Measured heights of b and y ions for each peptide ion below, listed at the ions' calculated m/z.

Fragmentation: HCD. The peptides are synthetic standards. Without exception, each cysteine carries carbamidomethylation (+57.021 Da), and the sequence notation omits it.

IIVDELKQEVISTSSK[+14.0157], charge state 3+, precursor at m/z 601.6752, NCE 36
161.1284   130 y1
227.1754   679 b2
248.1605   130 y2
326.2438   60 b3
335.1925   200 y3
436.2402   240 y4
523.2722   829 y5
560.8140   350 y10 2+
570.3134   30 b5
617.3561   150 y11 2+
636.3563   829 y6
681.8774   100 y12 2+
735.4247   460 y7
739.3909   310 y13 2+
788.9250   589 y14 2+
845.4671   180 y15 2+
864.4673   659 y8
939.5510   20 b8
992.5259   999 y9
1068.5935   100 b9
1120.6208   410 y10
1233.7048   80 y11

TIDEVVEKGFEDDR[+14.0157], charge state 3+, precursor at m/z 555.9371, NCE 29
189.1346   30 y1
215.1390   110 b2
304.1616   100 y2
330.1660   20 b3
440.7116   40 y7 2+
505.2329   30 y8 2+
548.2311   20 y4
554.7671   100 y9 2+
604.3013   140 y10 2+
668.8226   100 y11 2+
695.2995   20 y5
726.3361   999 y12 2+
752.3210   160 y6
782.8781   40 y13 2+
880.4159   80 y7
1009.4585   70 y8
1108.5270   40 y9

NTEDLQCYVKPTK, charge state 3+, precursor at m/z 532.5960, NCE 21
147.1128   10 y1
216.0979   320 b2
345.1405   20 b3
345.2133   40 y3
448.2390   50 y7 2+
460.1674   20 b4
473.3082   20 y4
512.2682   140 y8 2+
568.8102   120 y9 2+
572.3766   20 y5
626.3237   410 y10 2+
690.8450   999 y11 2+
735.4399   10 y6
741.3689   150 y12 2+
895.4706   10 y7

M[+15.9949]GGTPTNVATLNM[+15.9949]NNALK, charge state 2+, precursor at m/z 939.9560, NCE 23
363.1333   999 b4
758.8931   999 y14 2+
774.3451   500 b8
820.3982   749 y7
845.3822   250 b9
933.4822   250 y8
1034.5299   749 y9
1105.5670   999 y10
1516.7788   500 y14

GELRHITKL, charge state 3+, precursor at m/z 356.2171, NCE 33
132.1019   320 y1
187.0713   250 b2
260.1969   390 y2
297.1613   220 b5 2+
300.1554   30 b3
306.1974   40 y5 2+
353.7034   100 b6 2+
361.2445   290 y3
384.2480   190 y6 2+
404.2272   100 b7 2+
440.7900   100 y7 2+
456.2565   729 b4
468.2747   40 b8 2+
474.3286   40 y4
505.3113   20 y8 2+
593.3154   999 b5
611.3875   40 y5
706.3995   220 b6
767.4886   100 y6
807.4471   80 b7

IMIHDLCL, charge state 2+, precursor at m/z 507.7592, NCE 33
132.1019   350 y1
245.1318   160 b2
248.1410   20 b4 2+
292.1326   310 y2
305.6545   90 b5 2+
362.1965   20 b6 2+
495.2748   110 b4
610.3018   999 b5
657.3025   190 y5
723.3858   420 b6
883.4164   140 b7
901.4270   130 y7

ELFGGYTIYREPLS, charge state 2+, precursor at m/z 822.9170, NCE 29
219.1339   519 y2
243.1339   699 b2
390.2024   50 b3
447.2238   30 b4
504.2453   40 b5
701.8537   40 y12 2+
758.3958   100 y13 2+
877.4778   360 y7
978.5255   749 y8
1141.5887   290 y9
1198.6102   549 y10
1255.6317   999 y11
1402.7002   649 y12
1426.7002   160 b12

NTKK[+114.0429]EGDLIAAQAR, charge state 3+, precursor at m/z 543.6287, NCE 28
175.1190   20 y1
216.0979   40 b2
246.1561   20 y2
258.6481   10 y5 2+
315.1901   30 y6 2+
374.2146   60 y3
444.2145   40 b7 2+
445.2518   270 y4
500.7565   110 b8 2+
516.2889   999 y5
557.2986   60 b9 2+
586.3307   10 b4
592.8171   20 b10 2+
629.3729   290 y6
643.3466   10 y11 2+
707.3940   50 y12 2+
715.3734   20 b5
742.4570   40 y7
757.9179   30 y13 2+
772.3948   10 b6
887.4218   50 b7
914.5054   20 y9
1000.5058   90 b8

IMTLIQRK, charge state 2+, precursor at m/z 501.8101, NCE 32
147.1128   400 y1
245.1318   230 b2
272.6819   10 y4 2+
303.2139   30 y2
329.2239   70 y5 2+
346.1795   150 b3
379.7478   270 y6 2+
431.2725   180 y3
445.2680   250 y7 2+
459.2636   30 b4
544.3566   370 y4
657.4406   270 y5
758.4883   999 y6
889.5288   280 y7